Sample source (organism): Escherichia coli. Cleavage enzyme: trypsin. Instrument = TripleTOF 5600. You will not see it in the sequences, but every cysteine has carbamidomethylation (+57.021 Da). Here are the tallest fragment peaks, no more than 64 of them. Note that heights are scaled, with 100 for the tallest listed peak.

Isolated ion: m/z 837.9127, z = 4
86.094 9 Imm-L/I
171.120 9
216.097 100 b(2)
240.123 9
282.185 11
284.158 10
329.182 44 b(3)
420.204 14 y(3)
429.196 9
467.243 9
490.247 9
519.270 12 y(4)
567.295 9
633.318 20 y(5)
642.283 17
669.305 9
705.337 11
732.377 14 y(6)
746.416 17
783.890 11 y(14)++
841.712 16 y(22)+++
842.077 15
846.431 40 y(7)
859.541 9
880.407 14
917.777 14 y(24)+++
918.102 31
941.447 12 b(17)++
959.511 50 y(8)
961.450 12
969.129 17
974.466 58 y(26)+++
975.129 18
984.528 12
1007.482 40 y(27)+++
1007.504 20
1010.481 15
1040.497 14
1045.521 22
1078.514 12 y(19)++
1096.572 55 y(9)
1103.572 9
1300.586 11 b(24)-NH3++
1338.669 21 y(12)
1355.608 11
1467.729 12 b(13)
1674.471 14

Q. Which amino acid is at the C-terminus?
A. Residue: arginine (R).

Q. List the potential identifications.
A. TNLVGLLDGYFHHEADVEGGQHLNVNVMNR [0.99]

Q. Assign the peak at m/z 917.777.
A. m/z 917.777 is labelled y(24)+++, which refers to the last 24 residues (LDGYFHHEADVEGGQHLNVNVMNR), charge 3+.

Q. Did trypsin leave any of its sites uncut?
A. The peptide contains none.